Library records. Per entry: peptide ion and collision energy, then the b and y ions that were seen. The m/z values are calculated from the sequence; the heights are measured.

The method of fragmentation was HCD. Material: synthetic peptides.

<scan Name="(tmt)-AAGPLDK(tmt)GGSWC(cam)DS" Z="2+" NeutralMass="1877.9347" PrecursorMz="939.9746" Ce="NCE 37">
<mzs>301.207 372.244 381.107 429.266 526.319 556.347 584.858 613.369 639.403 656.885 725.845 749.925 754.430 768.262 829.940 887.453 1111.688 1125.520 1240.547 1312.763 1353.631 1450.683 1507.705 1578.742</mzs>
<intensities>100 75 10 52 6 21 15 21 14 34 4 16 100 2 14 82 3 48 11 3 3 7 8 7</intensities>
<ann>"b1" "b2" "y3" "b3" "b4" "b7^2" "b8^2" "b9^2" "b5" "b10^2" "y11^2" "b11^2" "b6" "y7" "b12^2" "b13^2" "b7" "y8" "y9" "b10" "y10" "y11" "y12" "y13"</ann>
</scan>

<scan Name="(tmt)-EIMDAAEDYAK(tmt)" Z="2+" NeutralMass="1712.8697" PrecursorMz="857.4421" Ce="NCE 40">
<mzs>359.213 376.276 447.313 472.297 603.337 610.376 718.364 725.403 789.401 854.446 860.439 925.483 989.481 996.520 1104.508 1111.547 1242.587 1267.571 1355.671</mzs>
<intensities>100 41 21 35 13 29 51 8 14 4 8 3 4 6 11 2 1 1 1</intensities>
<ann>"b1" "y1" "y2" "b2" "b3" "y3" "b4" "y4" "b5" "y5" "b6" "y6" "b7" "y7" "b8" "y8" "y9" "b9" "y10"</ann>
</scan>

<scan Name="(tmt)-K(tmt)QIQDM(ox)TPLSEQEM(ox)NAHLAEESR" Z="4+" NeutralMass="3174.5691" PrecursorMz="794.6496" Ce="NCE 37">
<mzs>175.119 262.151 294.218 358.247 391.194 414.789 421.212 456.730 478.818 513.752 520.236 536.332 587.428 591.273 609.849 660.373 704.357 715.487 765.442 783.342 808.958 828.571 841.416 873.479 912.453 928.926 937.508 1002.030 1026.496 1071.656</mzs>
<intensities>22 75 6 23 24 17 25 7 23 6 23 100 8 87 30 70 77 7 35 5 13 6 69 14 25 7 6 4 21 11</intensities>
<ann>"y1" "y2" "b1^2" "b2^2" "y3" "b3^2" "y7^2" "y8^2" "b4^2" "y9^2" "y4" "b5^2" "b1" "y5" "b6^2" "b7^2" "y6" "b2" "b9^2" "y20^3" "b10^2" "b3" "y7" "b11^2" "y8" "y16^2" "b12^2" "b13^2" "y9" "b5"</ann>
</scan>

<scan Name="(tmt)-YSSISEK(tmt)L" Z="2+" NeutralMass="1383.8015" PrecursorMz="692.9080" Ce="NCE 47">
<mzs>393.234 480.266 489.360 567.298 618.402 680.382 705.434 767.414 818.518 896.456 905.551 992.583</mzs>
<intensities>64 63 41 100 16 27 30 27 8 15 9 9</intensities>
<ann>"b1" "b2" "y2" "b3" "y3" "b4" "y4" "b5" "y5" "b6" "y6" "y7"</ann>
</scan>

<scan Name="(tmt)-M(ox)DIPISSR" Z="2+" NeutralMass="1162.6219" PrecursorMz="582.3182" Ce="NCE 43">
<mzs>175.119 262.151 280.164 349.183 462.267 492.233 559.320 605.317 672.404 787.431</mzs>
<intensities>63 10 9 11 6 20 43 15 100 21</intensities>
<ann>"y1" "y2" "y5^2" "y3" "y4" "b2" "y5" "b3" "y6" "y7"</ann>
</scan>

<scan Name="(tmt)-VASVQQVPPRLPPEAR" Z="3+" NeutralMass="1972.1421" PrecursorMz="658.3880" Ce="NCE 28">
<mzs>175.119 246.156 329.239 400.276 468.275 487.308 516.801 566.335 569.304 586.376 630.365 646.388 682.388 694.394 702.930 714.435 787.444 822.963 838.489 842.493 864.504 900.022 941.562 1032.595</mzs>
<intensities>57 100 18 7 7 18 12 4 14 23 7 9 9 4 7 29 27 34 32 39 96 32 23 7</intensities>
<ann>"y1" "y2" "b1" "b2" "y8^2" "b3" "y9^2" "y10^2" "y5" "b4" "y11^2" "b10^2" "y6" "y12^2" "b11^2" "b5" "y14^2" "y15^2" "y7" "b6" "b14^2" "b15^2" "b7" "y9"</ann>
</scan>

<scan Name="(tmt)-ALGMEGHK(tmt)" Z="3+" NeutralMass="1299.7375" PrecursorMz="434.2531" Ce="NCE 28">
<mzs>257.171 285.682 301.207 350.203 376.276 414.291 415.723 444.234 463.242 471.313 500.776 513.335 570.356 602.353 699.399 731.396 788.417</mzs>
<intensities>61 48 5 7 100 7 2 3 9 37 4 15 22 33 5 23 31</intensities>
<ann>"y2^2" "y3^2" "b1" "y4^2" "y1" "b2" "y5^2" "y6^2" "b7^2" "b3" "y7^2" "y2" "y3" "b4" "y4" "b5" "b6"</ann>
</scan>

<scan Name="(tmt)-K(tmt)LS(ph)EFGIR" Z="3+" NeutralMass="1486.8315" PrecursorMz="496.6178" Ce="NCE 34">
<mzs>175.119 288.203 294.218 345.224 350.760 434.259 492.293 498.780 572.314 600.825 621.336 657.367</mzs>
<intensities>100 7 57 11 31 3 57 6 4 20 24 10</intensities>
<ann>"y1" "y2" "b1^2" "y3" "b2^2" "b3^2" "y4" "b4^2" "b5^2" "b6^2" "y5" "b7^2"</ann>
</scan>

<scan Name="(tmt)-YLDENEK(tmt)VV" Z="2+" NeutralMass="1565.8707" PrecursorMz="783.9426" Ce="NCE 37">
<mzs>393.234 506.318 574.413 621.345 675.869 703.455 725.403 750.387 817.498 864.430 946.541 993.473 1061.568 1174.652</mzs>
<intensities>83 31 44 100 78 16 32 30 23 23 38 37 23 25</intensities>
<ann>"b1" "b2" "y3" "b3" "b7^2" "y4" "b8^2" "b4" "y5" "b5" "y6" "b6" "y7" "y8"</ann>
</scan>

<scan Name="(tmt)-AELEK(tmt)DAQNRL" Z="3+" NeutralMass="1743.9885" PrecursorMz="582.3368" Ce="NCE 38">
<mzs>132.102 288.203 301.207 402.246 430.250 515.321 530.305 537.317 543.334 572.834 601.342 601.838 608.353 658.380 672.377 716.369 722.901 729.404</mzs>
<intensities>2 3 10 7 19 14 3 12 10 100 54 8 21 14 30 4 6 16</intensities>
<ann>"y1" "y2" "b1" "y3" "b2" "b5^2" "y4" "y7^2" "b3" "b6^2" "y5" "y8^2" "b7^2" "y9^2" "b4" "y6" "y10^2" "b9^2"</ann>
</scan>

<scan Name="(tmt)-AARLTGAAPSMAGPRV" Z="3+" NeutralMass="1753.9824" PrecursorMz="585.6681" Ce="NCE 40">
<mzs>118.086 186.124 264.676 274.187 301.207 321.218 371.240 371.742 372.244 407.716 428.262 435.772 471.290 499.299 519.817 528.346 563.333 628.853 630.339 664.371 692.380 692.882 717.371 727.898 741.408 814.424 870.536 885.461 941.573 956.498 1013.520 1114.567 1125.658 1227.651 1256.698</mzs>
<intensities>3 3 57 2 16 3 10 5 19 21 25 32 42 34 16 4 100 49 24 30 3 35 45 6 7 66 6 14 13 7 13 11 7 10 1</intensities>
<ann>"y1" "y3^2" "b3^2" "y2" "b1" "b4^2" "y3" "b5^2" "b2" "y8^2" "y4" "b7^2" "b8^2" "y5" "b9^2" "b3" "b10^2" "b11^2" "y6" "b12^2" "y14^2" "b13^2" "y7" "y15^2" "b14^2" "y8" "b7" "y9" "b8" "y10" "y11" "y12" "b10" "y13" "b11"</ann>
</scan>